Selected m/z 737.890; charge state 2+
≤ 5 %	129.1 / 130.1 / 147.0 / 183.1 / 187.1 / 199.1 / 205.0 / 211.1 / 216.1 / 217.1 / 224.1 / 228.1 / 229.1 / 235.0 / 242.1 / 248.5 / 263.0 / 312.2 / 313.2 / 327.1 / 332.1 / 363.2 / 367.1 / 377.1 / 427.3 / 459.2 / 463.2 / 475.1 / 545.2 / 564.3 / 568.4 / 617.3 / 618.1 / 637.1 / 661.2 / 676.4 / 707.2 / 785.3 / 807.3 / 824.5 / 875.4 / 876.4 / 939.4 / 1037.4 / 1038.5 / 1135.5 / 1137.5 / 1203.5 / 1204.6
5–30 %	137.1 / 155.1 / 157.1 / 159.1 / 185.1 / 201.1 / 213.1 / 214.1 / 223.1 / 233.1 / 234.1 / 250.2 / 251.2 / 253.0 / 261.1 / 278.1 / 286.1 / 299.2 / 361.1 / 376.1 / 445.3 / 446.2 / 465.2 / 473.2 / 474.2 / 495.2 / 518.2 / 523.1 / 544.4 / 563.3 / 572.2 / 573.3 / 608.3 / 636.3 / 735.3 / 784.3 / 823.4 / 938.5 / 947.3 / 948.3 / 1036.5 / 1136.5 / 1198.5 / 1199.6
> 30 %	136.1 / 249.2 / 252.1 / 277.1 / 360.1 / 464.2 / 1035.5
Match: IYYPDFIVPDPK[Label:13C(6)15N(2)], near certain
Modifications: a heavy SILAC label on K12 | Chemical formula: C67[13C]6H103N11[15N]2O19 | Calculated monoisotopic mass: 1473.7635 Da | Intensity explained: 50% | Source protein: DNA ligase 3 (LIG3, P49916) | Neutral mass: 1473.765 Da
What each peak is:
155.1,y1
252.1,y2
367.1,y3
464.2,y4
563.3,y5
676.4,y6
823.4,y7
938.5,y8
1035.5,y9
1198.5,y10
277.1,b2
234.1,y2-H2O
249.2,a2
136.1,immonium Y
465.2,y4 iso1
564.3,y5 iso1
824.5,y7 iso1
939.4,y8 iso1
1036.5,y9 iso1
1199.6,y10 iso1

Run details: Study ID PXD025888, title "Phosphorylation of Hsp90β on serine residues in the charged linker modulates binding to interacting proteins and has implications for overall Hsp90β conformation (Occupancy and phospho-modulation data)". Sampled organism(s): Homo sapiens. Spectrometer: Orbitrap Fusion. Expect fragment mass errors of up to 0.5 m/z.